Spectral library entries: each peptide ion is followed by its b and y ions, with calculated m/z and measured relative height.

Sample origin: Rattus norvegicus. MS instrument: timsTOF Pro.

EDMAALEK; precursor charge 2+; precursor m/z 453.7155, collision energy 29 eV
245.077;9% (b2)|276.155;15% (y2)|376.117;10% (b3)|389.239;37% (y3)
447.154;7% (b4)|460.277;35% (y4)|518.192;1% (b5)|531.314;100% (y5)
631.276;6% (b6)|662.354;38% (y6)|777.381;16% (y7)

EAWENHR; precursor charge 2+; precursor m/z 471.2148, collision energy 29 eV
312.178;32% (y2)|426.221;57% (y3)|555.263;86% (y4)|741.343;100% (y5)
767.311;29% (b6)|812.380;6% (y6)

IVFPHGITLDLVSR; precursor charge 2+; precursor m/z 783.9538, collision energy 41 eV
360.228;49% (b3)|474.303;60% (y4)|589.330;68% (y5)|594.340;100% (b5)
651.361;51% (b6)|702.414;41% (y6)|803.462;67% (y7)|865.493;42% (b8)
973.568;40% (y9)|1093.604;67% (b10)|1110.627;21% (y10)|1207.679;34% (y11)
1354.748;80% (y12)

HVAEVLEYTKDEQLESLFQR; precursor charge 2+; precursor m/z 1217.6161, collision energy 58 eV
303.178;67% (y2)|437.214;79% (b4)|450.246;77% (y3)|536.283;92% (b5)
563.330;100% (y4)|650.362;99% (y5)|778.409;80% (b7)|779.405;67% (y6)
892.489;29% (y7)|941.473;12% (b8)|1020.547;53% (y8)|1149.590;61% (y9)
1170.615;52% (b10)|1264.617;29% (y10)|1493.759;33% (y12)

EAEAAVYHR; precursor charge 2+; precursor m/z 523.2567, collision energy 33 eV
201.087;8% (b2)|312.178;17% (y2)|330.130;23% (b3)|401.167;20% (b4)
472.204;2% (b5)|475.241;97% (y3)|571.272;7% (b6)|574.310;100% (y4)
645.347;71% (y5)|716.384;94% (y6)|734.336;7% (b7)|845.426;30% (y7)
871.394;5% (b8)|916.464;14% (y8)

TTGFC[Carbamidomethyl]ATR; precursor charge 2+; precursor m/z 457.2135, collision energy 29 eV
347.204;26% (y3)|407.193;25% (b4)|507.234;42% (y4)|654.303;51% (y5)
711.324;100% (y6)|739.308;14% (b7)|812.372;40% (y7)

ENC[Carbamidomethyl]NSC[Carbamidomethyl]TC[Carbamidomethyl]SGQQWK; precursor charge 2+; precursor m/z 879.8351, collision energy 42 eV
333.192;56% (y2)|404.123;37% (b3)|461.251;27% (y3)|518.166;61% (b4)
589.309;37% (y4)|605.198;90% (b5)|646.331;69% (y5)|733.363;50% (y6)
765.229;35% (b6)|866.277;34% (b7)|893.393;37% (y7)|994.441;98% (y8)
1026.307;100% (b8)|1154.472;15% (y9)|1241.504;8% (y10)|1355.547;27% (y11)
1426.478;53% (b12)

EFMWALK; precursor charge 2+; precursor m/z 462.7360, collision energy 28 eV
260.197;47% (y2)|331.234;38% (y3)|517.313;100% (y4)|648.354;77% (y5)
795.422;19% (y6)

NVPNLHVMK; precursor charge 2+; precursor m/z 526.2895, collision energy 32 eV
377.222;90% (y3)|514.281;79% (y4)|627.365;70% (y5)|741.408;92% (y6)
838.460;100% (y7)|905.466;67% (b8)

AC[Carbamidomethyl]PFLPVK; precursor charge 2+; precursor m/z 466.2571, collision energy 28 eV
232.075;62% (b2)|343.234;100% (y3)|456.318;51% (y4)|603.386;40% (y5)
700.439;91% (y6)